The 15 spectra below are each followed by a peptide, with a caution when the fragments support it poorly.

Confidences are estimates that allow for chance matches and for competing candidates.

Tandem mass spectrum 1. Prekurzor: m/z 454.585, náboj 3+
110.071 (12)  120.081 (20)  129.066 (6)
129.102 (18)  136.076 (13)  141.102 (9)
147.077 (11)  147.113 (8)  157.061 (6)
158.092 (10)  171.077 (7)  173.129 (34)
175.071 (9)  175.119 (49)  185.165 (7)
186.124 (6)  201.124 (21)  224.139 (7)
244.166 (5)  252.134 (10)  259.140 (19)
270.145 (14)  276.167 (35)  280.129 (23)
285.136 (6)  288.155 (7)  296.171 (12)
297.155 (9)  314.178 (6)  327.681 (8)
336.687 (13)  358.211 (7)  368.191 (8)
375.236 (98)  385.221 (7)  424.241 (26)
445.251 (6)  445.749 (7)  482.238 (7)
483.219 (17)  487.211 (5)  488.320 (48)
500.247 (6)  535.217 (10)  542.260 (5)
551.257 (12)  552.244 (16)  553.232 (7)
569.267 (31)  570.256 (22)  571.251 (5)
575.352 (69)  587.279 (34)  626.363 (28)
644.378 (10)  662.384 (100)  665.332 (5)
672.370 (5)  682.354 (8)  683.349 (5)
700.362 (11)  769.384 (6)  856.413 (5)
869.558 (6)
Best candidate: QK(cam)ADSLSSLVTR - medium, 75%
Peak assignments:
mz,ion
147.077,int. SS-CO
157.061,int. SS-H2O
158.092,y1-NH3
173.129,int. SL-CO
175.071,int. SS
175.119,y1
201.124,int. SL
259.140,y2-NH3
270.145,int. SLS-H2O
276.167,y2
285.136,b5-H2O^2
288.155,int. SLS
296.171,b2-H2O
297.155,b2-NH3
358.211,y3-NH3
368.191,b3-NH3
375.236,y3
385.221,b3
482.238,b4-H2O
483.219,b4-NH3
488.320,y4
500.247,b4
569.267,b5-H2O
570.256,b5-NH3
575.352,y5
587.279,b5
644.378,y6-H2O
662.384,y6
672.370,a6
682.354,b6-H2O
700.362,b6
769.384,b7-H2O
856.413,b8-H2O

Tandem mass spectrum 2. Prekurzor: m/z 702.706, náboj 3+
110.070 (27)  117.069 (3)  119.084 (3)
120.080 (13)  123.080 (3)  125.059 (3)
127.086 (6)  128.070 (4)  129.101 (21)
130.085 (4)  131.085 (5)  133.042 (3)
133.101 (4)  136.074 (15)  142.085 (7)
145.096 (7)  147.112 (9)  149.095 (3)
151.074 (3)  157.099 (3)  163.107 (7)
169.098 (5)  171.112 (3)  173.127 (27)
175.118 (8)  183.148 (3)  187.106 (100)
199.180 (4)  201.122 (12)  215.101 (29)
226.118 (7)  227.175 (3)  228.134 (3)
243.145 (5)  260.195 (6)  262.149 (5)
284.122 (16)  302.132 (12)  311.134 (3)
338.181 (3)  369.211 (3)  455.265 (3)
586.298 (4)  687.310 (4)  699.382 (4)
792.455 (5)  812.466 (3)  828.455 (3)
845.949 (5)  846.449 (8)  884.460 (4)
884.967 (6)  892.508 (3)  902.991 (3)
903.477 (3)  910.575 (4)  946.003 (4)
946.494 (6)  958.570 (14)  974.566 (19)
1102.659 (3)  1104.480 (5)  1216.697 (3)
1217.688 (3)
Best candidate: DVSLGGC(cam)SLN(deam)KPPFLM(ox)LLK - medium, 65% or DVSLGGC(cam)SLNKPPFLM(ox)LLK via the M+1 peak - very low, 5% or DVSLGGC(cam)SLN(deam)KP(ox)PFLMLLK - very low, 5% or DVSLGGC(cam)SLN(deam)KPP(ox)FLMLLK - very low, 5%
Peak assignments under the best match:
mz,ion
120.080,Imm-F
129.101,y1-H2O
130.085,y1-NH3
133.042,Imm-C(cam)
147.112,y1
171.112,int. LG
173.127,int. SL-CO
187.106,a2
199.180,int. LL-CO
201.122,int. SL
215.101,b2
227.175,int. LL
228.134,int. LGG
260.195,y2
284.122,b3-H2O
302.132,b3
455.265,int. PPFL
910.575,y8-CH4SO
946.494,y17^2
974.566,y8
1102.659,y9
1217.688,y10

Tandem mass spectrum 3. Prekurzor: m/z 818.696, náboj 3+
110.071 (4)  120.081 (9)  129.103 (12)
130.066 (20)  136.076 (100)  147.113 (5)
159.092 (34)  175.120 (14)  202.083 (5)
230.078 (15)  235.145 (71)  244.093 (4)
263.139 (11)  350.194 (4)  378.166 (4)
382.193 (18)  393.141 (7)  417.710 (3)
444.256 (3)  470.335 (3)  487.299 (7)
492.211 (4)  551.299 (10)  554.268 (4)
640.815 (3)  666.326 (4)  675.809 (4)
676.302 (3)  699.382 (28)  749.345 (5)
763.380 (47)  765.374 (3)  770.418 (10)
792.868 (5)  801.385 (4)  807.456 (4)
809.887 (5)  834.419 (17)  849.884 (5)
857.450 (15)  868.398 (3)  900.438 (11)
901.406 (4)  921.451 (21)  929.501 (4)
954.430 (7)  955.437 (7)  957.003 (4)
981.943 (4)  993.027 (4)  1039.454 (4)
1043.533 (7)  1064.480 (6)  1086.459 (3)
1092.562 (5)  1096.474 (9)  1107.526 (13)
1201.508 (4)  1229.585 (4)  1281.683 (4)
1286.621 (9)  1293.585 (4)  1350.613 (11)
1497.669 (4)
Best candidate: YVNN(deam)YTNSFGGEWSAPDTM(ox)KR - low, 60% or YVN(deam)NYTNSFGGEWSAPDTM(ox)KR - low, 40%
Positional isomers that this scan does not fully resolve.
Peak assignments under the best match:
mz,ion
120.081,Imm-F
136.076,Imm-Y
159.092,Imm-W
175.120,y1
202.083,int. NS
230.078,int. NN(deam)
235.145,a2
244.093,int. GGE
263.139,b2
350.194,y6-CH4SO^2
382.193,y6^2
393.141,int. NN(deam)Y
417.710,y7^2
487.299,y4-CH4SO
492.211,b4
551.299,y4
554.268,y9^2
666.326,y5
675.809,y12^2
699.382,y6-CH4SO
749.345,y13^2
763.380,y6
770.418,y7-CH4SO
792.868,y14^2
834.419,y7
849.884,y15^2
857.450,y8-CH4SO
921.451,y8
981.943,y17^2
1039.454,y18^2
1043.533,y9-CH4SO
1064.480,y19-CH4SO^2
1086.459,b9-H2O
1096.474,y19^2
1107.526,y9
1286.621,y12-CH4SO
1293.585,y11
1350.613,y12
1497.669,y13

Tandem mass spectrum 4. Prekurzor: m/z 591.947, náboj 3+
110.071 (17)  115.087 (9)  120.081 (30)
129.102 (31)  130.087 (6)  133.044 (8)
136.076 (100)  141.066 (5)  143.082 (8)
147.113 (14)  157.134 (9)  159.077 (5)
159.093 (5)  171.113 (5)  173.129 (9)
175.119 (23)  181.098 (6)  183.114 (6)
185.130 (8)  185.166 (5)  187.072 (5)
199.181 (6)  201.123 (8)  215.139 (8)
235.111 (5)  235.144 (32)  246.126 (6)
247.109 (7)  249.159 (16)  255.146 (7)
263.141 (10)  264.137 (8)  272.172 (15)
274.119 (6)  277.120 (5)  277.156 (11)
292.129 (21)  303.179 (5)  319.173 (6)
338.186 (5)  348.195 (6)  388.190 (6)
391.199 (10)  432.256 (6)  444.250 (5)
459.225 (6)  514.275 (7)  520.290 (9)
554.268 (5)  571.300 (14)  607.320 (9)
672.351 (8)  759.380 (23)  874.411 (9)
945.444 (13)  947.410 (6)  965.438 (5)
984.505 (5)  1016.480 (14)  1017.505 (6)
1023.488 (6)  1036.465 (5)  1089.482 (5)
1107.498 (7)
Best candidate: VYQYLAADC(cam)T(-h2o)STFPR - low, 60% or VYQYLAAD(-h2o)C(cam)TSTFPR - very low, 20% or VYQYLAADC(cam)TS(-h2o)TFPR - very low, 10%
Positional isomers that this scan does not fully resolve.
Peak assignments under the best match:
mz,ion
115.087,int. AA-CO
120.081,Imm-F
133.044,Imm-C(cam)
136.076,Imm-Y
143.082,int. AA
157.134,int. LA-CO
159.077,int. AD-CO
175.119,y1
185.130,int. LA
187.072,int. AD
235.144,a2
249.159,int. YL-CO
255.146,y2-NH3
263.141,b2
264.137,int. YQ-CO
272.172,y2
277.156,int. YL
292.129,int. YQ
348.195,int. YLA
391.199,b3
520.290,y4
554.268,b4
607.320,y5
672.351,y6-H2O
947.410,y8-H2O
1036.465,y9
1089.482,y10-H2O
1107.498,y10

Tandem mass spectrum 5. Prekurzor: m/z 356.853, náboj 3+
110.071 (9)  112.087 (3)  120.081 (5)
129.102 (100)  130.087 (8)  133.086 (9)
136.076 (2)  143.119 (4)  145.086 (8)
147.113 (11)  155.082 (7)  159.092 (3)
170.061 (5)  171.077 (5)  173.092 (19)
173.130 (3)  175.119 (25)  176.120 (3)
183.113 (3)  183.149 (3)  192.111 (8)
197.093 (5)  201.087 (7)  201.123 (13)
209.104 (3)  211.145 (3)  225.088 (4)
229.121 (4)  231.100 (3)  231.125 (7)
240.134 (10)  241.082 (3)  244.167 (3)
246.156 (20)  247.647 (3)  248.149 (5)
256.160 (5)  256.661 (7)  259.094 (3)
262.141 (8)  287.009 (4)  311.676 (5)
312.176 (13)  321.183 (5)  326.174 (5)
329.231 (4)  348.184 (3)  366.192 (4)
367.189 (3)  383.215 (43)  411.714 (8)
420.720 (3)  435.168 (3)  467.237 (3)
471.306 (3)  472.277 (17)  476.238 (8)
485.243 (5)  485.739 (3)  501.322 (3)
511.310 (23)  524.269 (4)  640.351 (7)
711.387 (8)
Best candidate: VEEAEKHAR - high, 99%
Peak assignments:
mz,ion
110.071,Imm-H
112.087,Imm-R-NH3
175.119,y1
176.120,y1 iso1
192.111,y3^2
201.123,a2
229.121,b2
246.156,y2
247.647,y4-NH3^2
256.160,y4^2
311.676,y5-H2O^2
366.192,y3-NH3
383.215,y3
411.714,y7-H2O^2
420.720,y7^2
476.238,y8-H2O^2
485.243,y8^2
511.310,y4
640.351,y5
711.387,y6

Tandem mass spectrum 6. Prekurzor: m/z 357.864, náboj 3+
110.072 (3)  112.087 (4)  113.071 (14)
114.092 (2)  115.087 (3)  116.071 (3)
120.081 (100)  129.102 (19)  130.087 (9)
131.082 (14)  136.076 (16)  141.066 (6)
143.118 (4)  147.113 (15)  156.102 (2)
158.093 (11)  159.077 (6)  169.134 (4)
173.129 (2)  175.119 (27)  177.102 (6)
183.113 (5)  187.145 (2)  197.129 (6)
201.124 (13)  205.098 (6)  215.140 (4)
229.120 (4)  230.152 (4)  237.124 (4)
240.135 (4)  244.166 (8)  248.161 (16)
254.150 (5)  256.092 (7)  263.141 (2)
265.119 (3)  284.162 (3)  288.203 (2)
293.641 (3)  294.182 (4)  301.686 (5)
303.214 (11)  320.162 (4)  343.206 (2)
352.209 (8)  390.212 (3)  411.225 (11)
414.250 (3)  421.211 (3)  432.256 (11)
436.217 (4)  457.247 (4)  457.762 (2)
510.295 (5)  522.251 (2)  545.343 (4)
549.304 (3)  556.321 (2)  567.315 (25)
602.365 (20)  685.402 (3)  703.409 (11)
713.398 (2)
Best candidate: SAD(-h2o)LTGLEKR - medium, 65% or S(-h2o)ADLTGLEKR - very low, 25%
Positional isomers that this scan does not fully resolve.
Peak assignments under the best match:
mz,ion
112.087,Imm-R-NH3
131.082,a2
141.066,b2-H2O
158.093,y1-NH3
159.077,b2
175.119,y1
256.092,b3
301.686,y5^2
303.214,y2
343.206,y6-H2O^2
352.209,y6^2
414.250,y3-H2O
432.256,y3
545.343,y4
602.365,y5
685.402,y6-H2O
703.409,y6

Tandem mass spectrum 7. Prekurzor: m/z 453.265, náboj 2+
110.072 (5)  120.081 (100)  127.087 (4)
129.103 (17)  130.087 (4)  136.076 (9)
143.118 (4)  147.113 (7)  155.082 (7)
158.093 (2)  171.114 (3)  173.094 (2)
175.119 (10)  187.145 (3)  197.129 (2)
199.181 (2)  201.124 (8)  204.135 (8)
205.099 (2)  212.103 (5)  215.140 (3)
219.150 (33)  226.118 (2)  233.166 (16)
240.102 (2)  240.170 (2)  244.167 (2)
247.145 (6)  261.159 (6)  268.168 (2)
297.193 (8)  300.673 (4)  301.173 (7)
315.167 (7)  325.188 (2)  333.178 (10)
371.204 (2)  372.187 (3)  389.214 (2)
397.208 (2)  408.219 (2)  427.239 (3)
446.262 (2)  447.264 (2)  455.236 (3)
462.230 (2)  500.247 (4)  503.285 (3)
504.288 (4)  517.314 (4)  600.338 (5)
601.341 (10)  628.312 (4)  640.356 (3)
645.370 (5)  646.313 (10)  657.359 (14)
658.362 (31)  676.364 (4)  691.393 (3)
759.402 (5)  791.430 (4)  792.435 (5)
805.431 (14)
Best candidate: FLQKQNK - low, 40%
Peak assignments:
mz,ion
120.081,Imm-F
129.103,y1-H2O
130.087,y1-NH3
147.113,y1
233.166,a2
261.159,b2
371.204,b3-H2O
372.187,b3-NH3
389.214,b3
517.314,b4
645.370,b5
759.402,b6

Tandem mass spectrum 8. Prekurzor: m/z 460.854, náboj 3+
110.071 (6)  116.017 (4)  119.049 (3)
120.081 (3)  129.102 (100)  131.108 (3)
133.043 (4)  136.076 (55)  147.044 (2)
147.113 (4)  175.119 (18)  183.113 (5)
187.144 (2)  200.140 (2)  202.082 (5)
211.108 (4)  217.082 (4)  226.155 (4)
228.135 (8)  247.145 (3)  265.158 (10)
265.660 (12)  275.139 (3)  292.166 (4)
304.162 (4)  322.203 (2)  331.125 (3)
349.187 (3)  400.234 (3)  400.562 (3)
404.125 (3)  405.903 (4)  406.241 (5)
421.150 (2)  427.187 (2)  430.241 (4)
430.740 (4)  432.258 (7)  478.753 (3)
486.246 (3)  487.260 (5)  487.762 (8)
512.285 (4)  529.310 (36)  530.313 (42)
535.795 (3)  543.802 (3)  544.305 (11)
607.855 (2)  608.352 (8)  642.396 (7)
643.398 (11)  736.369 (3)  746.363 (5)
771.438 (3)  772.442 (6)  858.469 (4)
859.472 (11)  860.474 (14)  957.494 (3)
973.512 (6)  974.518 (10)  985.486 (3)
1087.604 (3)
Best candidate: C(cam)DQC(cam)APYHW(ox)K - low, 45%
Peak assignments:
mz,ion
110.071,Imm-H
129.102,y1-H2O
133.043,a1
136.076,Imm-Y
147.113,y1
349.187,y2
404.125,b3
486.246,y3
746.363,y5

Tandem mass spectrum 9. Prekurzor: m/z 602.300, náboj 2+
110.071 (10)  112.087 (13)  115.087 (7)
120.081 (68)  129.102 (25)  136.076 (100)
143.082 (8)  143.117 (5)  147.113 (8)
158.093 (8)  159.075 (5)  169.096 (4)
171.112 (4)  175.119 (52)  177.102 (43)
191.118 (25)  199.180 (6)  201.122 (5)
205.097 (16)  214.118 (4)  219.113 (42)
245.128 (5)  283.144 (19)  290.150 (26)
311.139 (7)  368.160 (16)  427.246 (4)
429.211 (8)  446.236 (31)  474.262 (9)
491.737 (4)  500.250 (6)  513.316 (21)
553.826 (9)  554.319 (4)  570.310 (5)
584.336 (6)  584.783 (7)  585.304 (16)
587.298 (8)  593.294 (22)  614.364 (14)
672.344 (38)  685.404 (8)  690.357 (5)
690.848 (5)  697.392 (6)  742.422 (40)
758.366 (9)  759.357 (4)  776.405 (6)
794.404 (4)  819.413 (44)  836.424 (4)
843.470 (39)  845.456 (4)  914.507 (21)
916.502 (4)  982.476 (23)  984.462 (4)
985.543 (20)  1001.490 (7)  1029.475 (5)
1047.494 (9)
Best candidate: GFYFSRP(ox)ASR - low, 40%
Peak assignments:
mz,ion
112.087,Imm-R-NH3
120.081,Imm-F
136.076,Imm-Y
158.093,y1-NH3
159.075,int. AS
175.119,y1
177.102,a2
205.097,b2
245.128,y2-NH3
283.144,int. FY-CO
311.139,int. FY
368.160,b3
429.211,y4-NH3
446.236,y4
491.737,y8-NH3^2
500.250,y8^2
584.336,y5-H2O
585.304,y5-NH3
593.294,prec-H2O^2
672.344,y6-NH3
758.366,b6
819.413,y7-NH3
836.424,y7
982.476,y8-NH3
1001.490,a9
1029.475,b9

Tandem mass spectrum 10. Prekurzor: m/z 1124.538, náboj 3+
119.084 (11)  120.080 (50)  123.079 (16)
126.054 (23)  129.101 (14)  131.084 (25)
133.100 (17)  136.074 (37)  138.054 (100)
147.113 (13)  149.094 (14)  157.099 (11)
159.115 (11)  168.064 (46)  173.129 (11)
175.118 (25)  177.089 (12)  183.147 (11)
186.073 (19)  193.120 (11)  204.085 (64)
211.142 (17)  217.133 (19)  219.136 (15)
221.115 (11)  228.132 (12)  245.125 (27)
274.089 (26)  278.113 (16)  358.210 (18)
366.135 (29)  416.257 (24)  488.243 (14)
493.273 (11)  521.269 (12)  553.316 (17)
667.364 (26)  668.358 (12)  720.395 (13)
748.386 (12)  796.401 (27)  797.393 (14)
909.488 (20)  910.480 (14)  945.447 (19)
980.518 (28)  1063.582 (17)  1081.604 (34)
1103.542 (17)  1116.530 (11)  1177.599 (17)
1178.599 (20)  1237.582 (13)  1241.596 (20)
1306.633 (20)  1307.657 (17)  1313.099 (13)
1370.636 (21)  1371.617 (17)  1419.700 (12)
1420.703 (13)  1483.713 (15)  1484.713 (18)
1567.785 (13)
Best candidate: FPLYNLGFGNNLNYNFLENMALE(-h2o)NHGFAR - very low, 30%
Peak assignments:
mz,ion
120.080,Imm-F
136.074,Imm-Y
175.118,y1
217.133,a2
245.125,b2
358.210,b3
521.269,b4
748.386,b6
945.447,y16-H2O^2
1116.530,y19-NH3^2
1237.582,b11
1241.596,y11
1370.636,y12
1483.713,y13
1484.713,y13 iso1

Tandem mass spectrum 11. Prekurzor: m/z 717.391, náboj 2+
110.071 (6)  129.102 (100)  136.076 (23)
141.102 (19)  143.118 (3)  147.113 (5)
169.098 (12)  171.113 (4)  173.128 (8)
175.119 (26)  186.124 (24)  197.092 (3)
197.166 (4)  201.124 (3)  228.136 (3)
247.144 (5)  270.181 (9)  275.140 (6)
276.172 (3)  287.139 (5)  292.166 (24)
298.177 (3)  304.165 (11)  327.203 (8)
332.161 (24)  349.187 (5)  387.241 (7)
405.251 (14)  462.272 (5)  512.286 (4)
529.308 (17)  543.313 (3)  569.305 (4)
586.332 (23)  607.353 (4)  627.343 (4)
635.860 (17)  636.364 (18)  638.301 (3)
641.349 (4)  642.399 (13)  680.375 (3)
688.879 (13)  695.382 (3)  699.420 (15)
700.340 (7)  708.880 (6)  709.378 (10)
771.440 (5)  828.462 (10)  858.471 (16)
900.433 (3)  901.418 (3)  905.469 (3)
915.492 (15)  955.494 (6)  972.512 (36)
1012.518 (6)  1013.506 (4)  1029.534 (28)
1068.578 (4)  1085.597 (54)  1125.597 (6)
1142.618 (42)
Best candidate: YKLNSELPK(cam)ER - low, 40% or YK(cam)LNSELPKER - very low, 20%
Positional isomers that this scan does not fully resolve.
Peak assignments under the best match:
mz,ion
136.076,Imm-Y
175.119,y1
275.140,b2-NH3
292.166,b2
304.165,y2
387.241,b3-H2O
405.251,b3
569.305,y4-NH3
586.332,y4
627.343,y10-NH3^2
635.860,y10^2
636.364,y10^2 iso1
699.420,y5
708.880,prec-NH3^2
709.378,prec-NH3^2 iso1
828.462,y6
915.492,y7
1029.534,y8
1125.597,y9-NH3
1142.618,y9

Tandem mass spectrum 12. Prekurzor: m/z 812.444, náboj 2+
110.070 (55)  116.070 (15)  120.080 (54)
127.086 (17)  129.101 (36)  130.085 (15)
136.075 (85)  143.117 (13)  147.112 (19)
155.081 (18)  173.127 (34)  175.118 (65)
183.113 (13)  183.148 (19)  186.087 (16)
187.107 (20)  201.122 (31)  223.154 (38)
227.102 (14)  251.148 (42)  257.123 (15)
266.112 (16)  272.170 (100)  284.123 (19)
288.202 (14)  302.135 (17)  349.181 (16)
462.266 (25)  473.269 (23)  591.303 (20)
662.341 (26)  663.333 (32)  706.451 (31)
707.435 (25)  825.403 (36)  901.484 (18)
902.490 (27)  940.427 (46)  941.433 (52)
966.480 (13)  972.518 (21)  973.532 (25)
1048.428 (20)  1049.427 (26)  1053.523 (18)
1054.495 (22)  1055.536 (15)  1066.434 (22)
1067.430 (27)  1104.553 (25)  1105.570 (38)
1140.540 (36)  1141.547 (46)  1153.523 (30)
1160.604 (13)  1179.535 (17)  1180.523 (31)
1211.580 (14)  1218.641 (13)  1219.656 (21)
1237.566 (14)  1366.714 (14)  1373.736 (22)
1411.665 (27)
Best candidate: ITNYIVEKRETTR via the M+1 peak - very low, 25%
Peak assignments:
mz,ion
136.075,Imm-Y
175.118,y1
901.484,y7-H2O
902.490,y7-H2O iso1

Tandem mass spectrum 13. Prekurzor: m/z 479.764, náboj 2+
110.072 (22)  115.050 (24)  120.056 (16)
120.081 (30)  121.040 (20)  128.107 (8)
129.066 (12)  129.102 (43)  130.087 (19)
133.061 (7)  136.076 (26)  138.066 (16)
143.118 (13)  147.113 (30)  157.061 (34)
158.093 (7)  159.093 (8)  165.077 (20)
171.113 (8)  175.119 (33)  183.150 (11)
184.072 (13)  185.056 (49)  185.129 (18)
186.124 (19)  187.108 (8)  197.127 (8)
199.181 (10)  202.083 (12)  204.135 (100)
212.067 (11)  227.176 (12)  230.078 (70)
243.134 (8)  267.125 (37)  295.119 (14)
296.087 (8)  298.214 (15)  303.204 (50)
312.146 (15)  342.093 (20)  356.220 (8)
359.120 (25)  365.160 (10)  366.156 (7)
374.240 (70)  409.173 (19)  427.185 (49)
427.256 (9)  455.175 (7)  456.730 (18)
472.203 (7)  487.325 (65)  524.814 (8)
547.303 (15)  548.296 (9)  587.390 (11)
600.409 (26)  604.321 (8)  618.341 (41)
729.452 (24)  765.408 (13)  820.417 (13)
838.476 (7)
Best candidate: NN(deam)ELIAVGK - medium, 75% or N(deam)NELIAVGK - very low, 25%
Positional isomers that this scan does not fully resolve.
Peak assignments under the best match:
mz,ion
129.102,y1-H2O
130.087,y1-NH3
143.118,int. AV-CO
147.113,y1
171.113,int. AV
185.129,int. IA
186.124,y2-H2O
187.108,y2-NH3
199.181,int. LI-CO
202.083,a2
204.135,y2
212.067,b2-H2O
227.176,int. LI
230.078,b2
243.134,int. EL
298.214,int. LIA
303.204,y3
342.093,b3-NH3
356.220,y7-H2O^2
359.120,b3
374.240,y4
427.256,int. ELIA
455.175,b4-NH3
472.203,b4
487.325,y5
600.409,y6
729.452,y7

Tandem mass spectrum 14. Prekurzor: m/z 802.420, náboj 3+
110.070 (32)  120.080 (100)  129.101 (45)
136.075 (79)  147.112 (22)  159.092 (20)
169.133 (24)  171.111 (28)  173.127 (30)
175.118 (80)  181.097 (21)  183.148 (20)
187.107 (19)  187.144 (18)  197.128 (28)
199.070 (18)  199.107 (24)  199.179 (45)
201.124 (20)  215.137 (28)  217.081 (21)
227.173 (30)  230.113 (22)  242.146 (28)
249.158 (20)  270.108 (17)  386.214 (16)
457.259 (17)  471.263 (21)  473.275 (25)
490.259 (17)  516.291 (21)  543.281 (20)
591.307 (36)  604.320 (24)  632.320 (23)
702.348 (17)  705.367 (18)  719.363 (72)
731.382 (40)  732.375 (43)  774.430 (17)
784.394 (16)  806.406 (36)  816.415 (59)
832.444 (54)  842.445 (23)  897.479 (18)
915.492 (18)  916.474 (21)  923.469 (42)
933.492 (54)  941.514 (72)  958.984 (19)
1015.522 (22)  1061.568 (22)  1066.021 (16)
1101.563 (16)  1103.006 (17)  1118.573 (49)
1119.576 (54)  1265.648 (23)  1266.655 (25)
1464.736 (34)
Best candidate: VPTQPHAPIPTFGQTIQTTVDR via the M+1 peak - fairly high, 90%
Peak assignments:
mz,ion
110.070,Imm-H
120.080,Imm-F
169.133,a2
171.111,int. PT-CO
173.127,int. TV-CO
175.118,y1
181.097,int. PT-H2O
187.144,int. TI-CO
197.128,b2
199.107,int. PT
201.124,int. TV
215.137,int. TI
230.113,int. TQ
242.146,int. IQ
471.263,b9^2
490.259,y4
516.291,int. PHAPI
591.307,y5
702.348,y6-NH3
719.363,y6
731.382,b7
732.375,y13^2
832.444,y7
915.492,y8-H2O
916.474,y8-NH3
933.492,y8
941.514,b9
1118.573,y10
1119.576,y10 iso1
1265.648,y11
1266.655,y11 iso1

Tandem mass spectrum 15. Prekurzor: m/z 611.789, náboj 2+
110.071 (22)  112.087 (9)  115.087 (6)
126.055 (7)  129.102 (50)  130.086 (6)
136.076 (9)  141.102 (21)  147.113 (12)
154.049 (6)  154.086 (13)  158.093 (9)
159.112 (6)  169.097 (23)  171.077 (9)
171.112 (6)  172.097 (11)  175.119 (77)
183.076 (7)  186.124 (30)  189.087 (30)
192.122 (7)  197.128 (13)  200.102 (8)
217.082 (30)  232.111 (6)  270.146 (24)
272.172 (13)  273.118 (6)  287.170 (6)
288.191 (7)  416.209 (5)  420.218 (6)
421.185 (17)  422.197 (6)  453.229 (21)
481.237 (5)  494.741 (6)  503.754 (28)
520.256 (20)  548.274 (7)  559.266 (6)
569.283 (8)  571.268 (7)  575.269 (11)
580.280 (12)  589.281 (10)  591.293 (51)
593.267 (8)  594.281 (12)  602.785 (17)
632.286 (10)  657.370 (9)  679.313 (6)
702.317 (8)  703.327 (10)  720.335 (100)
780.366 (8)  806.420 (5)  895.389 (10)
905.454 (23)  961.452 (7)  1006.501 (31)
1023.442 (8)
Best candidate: SETK(cam)EAVMDR - medium, 75%
Peak assignments:
mz,ion
112.087,Imm-R-NH3
158.093,y1-NH3
171.112,int. AV
175.119,y1
189.087,a2
217.082,b2
273.118,y2-NH3
287.170,int. TK(cam)
421.185,y3
453.229,y7^2
503.754,y8^2
520.256,y4
559.266,y9-H2O^2
591.293,y5
602.785,prec-H2O^2
632.286,b5
703.327,b6
720.335,y6
905.454,y7
1006.501,y8

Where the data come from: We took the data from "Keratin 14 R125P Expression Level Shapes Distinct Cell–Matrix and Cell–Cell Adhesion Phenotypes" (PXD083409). The analysed material came from Homo sapiens. Proteins were cut into peptides with trypsin. Instrument for these spectra: Q Exactive HF.